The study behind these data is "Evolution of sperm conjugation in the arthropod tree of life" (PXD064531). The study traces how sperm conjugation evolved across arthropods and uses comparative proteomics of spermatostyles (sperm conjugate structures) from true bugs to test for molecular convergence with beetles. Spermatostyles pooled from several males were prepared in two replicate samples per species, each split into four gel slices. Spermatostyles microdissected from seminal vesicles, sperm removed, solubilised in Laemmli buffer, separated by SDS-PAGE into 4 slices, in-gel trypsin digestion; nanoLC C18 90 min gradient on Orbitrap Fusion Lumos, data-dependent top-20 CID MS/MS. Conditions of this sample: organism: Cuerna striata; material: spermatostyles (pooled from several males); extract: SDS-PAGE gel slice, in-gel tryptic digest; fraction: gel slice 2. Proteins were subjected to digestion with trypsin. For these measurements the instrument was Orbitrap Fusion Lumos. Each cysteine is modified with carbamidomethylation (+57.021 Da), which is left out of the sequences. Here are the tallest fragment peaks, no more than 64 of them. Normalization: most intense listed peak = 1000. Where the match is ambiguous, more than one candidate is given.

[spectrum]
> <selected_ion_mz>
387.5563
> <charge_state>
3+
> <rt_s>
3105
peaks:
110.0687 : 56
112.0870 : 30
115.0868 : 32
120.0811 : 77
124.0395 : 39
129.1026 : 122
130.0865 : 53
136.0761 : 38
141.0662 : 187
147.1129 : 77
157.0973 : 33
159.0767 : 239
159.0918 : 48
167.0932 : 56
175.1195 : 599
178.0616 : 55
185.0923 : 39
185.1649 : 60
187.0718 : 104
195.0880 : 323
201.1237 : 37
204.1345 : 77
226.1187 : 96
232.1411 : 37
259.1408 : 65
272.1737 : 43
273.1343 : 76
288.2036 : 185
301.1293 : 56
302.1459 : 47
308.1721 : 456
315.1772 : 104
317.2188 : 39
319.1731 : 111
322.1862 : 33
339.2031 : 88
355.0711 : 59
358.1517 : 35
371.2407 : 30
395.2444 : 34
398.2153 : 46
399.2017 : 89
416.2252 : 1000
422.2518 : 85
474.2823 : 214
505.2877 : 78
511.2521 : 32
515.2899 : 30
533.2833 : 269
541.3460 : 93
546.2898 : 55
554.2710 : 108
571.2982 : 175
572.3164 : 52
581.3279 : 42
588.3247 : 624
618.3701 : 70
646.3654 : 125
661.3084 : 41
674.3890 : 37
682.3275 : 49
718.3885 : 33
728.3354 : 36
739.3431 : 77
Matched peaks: 175.1195 is y1; 232.1411 is y2; 319.1731 is y3; 416.2252 is y4; 515.2899 is y5; 195.0880 is b2; 308.1721 is b3; 533.2833 is b5; 646.3654 is b6; 302.1459 is y3-NH3; 398.2153 is y4-H2O; 399.2017 is y4-NH3; 315.1772 is b6-NH3++; 167.0932 is a2; 505.2877 is a5; 618.3701 is a6; 157.0973 is int PS-CO; 185.0923 is int PS; 226.1187 is int PQ; 339.2031 is int IPQ; 112.0870 is immonium R-NH3
Rank 1: GHIPQLVPSGR
ID confidence: 0.99
Calculated mass: 1159.6462 Da; Explained intensity: 50%; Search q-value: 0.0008; Protein: Serpin domain-containing protein (g.38630, A0A1B6G556)
Another precursor seems to contribute: GHYTIGK/2 at m/z 388.21, with 147.1129 is y1; 204.1345 is y2; 317.2188 is y3; 358.1517 is b3; 581.3279 is y5; 718.3885 is y6